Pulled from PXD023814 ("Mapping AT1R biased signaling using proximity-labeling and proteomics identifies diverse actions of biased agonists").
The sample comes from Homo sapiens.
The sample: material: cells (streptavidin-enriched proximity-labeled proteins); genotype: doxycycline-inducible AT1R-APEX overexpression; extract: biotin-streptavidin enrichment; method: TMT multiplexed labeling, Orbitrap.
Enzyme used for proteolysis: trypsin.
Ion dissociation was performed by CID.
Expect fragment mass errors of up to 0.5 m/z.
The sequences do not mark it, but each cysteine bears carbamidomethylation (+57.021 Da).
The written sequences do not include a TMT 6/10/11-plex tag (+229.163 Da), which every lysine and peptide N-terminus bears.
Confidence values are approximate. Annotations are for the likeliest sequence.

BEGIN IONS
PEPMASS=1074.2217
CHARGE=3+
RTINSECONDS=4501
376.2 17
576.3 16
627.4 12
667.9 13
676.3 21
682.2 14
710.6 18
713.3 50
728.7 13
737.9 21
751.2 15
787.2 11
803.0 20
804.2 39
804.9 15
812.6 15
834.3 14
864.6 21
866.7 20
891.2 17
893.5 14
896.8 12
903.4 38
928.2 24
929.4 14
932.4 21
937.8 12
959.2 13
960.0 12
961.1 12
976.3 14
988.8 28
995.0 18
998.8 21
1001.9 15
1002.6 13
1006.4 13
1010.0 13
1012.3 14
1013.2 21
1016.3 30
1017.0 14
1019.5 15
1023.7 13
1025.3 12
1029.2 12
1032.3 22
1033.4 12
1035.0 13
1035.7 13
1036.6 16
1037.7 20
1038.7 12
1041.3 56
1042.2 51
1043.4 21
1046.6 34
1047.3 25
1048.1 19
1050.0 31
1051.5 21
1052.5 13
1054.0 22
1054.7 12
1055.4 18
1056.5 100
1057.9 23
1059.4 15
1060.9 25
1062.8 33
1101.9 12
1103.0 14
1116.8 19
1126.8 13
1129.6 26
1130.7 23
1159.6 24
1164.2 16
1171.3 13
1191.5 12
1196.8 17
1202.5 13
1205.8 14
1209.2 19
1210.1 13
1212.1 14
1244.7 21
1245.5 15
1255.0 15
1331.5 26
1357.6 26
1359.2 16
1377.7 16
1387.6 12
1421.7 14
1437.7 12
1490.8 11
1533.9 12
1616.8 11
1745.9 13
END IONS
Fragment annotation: y(5) at 676.3 | b(5) at 713.3 | y(6)-NH3 at 787.2 | y(6) at 804.2 | y(7) at 903.4 | b(15)^2 at 932.4 | y(8) at 1016.3 | b(8) at 1041.3 | b(17)^2 at 1046.6 | b(18)^2 at 1103.0 | y(9) at 1129.6 | y(9) isotope at 1130.7 | b(19)^2 at 1159.6 | b(20)^2 at 1209.2 | y(11) at 1357.6 | y(13) at 1616.8 | y(14) at 1745.9
ID: APVTDTNIPSHLEQMLDILVQEENER
Confidence in the match: confident
Modified residues: only the fixed ones
Elemental formula: C135[13C]4H227N36[15N]O48S
Calculated monoisotopic mass: 3219.6284 Da
Error: +4.6 ppm
Share of listed intensity explained: 24%
Bond coverage: 10 of 25
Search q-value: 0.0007
Protein match: FHF complex subunit HOOK interacting protein 2A (FHIP2A, Q5W0V3)
Residues whose order the peaks leave open: A1-D5, T6-I8, P9-L12, Q14-M15, L16-D17, E22-R26